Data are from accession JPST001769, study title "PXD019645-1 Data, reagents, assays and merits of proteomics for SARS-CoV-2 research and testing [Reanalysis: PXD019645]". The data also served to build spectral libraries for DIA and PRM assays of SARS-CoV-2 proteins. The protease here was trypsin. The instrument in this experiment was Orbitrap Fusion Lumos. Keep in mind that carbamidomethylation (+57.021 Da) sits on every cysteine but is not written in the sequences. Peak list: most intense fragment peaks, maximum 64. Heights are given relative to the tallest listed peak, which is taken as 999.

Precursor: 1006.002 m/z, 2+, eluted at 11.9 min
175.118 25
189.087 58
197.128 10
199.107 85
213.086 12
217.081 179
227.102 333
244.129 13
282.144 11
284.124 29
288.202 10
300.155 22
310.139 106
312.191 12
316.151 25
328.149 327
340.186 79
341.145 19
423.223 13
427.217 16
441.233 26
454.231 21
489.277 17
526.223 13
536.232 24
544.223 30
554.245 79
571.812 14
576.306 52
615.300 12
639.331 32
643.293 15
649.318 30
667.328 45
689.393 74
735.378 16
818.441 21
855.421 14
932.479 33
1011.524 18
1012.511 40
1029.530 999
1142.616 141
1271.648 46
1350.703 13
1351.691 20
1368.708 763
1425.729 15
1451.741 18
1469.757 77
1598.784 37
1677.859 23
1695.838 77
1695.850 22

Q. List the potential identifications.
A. SEVPETPEIPNELSSNIR (confidence 99%)

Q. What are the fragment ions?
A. 1029.530 = y9+, 1368.708 = y12+, 227.102 = PE internal, 328.149 = PET internal, 217.081 = b2+, 1142.616 = y10+, 310.139 = PET-H2O internal, 199.107 = TP internal, 340.186 = PEI internal, 554.245 = PETPE internal, 1469.757 = y13+, 689.393 = y6+, 189.087 = a2+, 576.306 = y5+, 1271.648 = y11+, 667.328 = PETPEI internal, 1012.511 = y9-NH3+, 1598.784 = y14+, 932.479 = y8+, 441.233 = TPEI internal, 175.118 = y1+, 316.151 = b3+, 1695.850 = y15+, 818.441 = y7+, 454.231 = EIPN internal, 1351.691 = y12-NH3+, 341.145 = PNE internal, 1011.524 = y9-H2O+, 1451.741 = y13-H2O+, 489.277 = y4+, 427.217 = VPET internal, 735.378 = y13++, 643.293 = b6+, 571.812 = y10++, 1350.703 = y12-H2O+, 615.300 = a6+, 288.202 = y2+, 197.128 = VP internal

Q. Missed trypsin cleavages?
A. None present.

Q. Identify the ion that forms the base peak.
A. The peak at m/z 1029.530 belongs to y9+, i.e. the last 9 residues (PNELSSNIR), charge 1+.

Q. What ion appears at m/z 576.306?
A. The peak at m/z 576.306 comes from y5+, that is, the last 5 residues (SSNIR), charge 1+.